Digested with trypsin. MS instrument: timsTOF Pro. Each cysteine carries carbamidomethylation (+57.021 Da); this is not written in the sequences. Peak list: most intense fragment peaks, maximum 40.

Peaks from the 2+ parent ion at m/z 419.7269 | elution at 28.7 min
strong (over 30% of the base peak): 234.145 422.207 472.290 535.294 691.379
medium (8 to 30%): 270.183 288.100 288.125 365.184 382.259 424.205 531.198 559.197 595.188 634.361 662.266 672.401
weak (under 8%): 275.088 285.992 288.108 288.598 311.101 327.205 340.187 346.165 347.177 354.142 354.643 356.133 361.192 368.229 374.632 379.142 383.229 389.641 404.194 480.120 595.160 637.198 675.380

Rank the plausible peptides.
1. FGVIGMSK, high

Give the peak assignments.
- 234.145: y2
- 270.183: internal-GVI
- 327.205: internal-GVIG
- 347.177: y3-H2O
- 365.184: y3
- 404.194: y4-H2O
- 422.207: y4
- 535.294: y5
- 634.361: y6
- 691.379: y7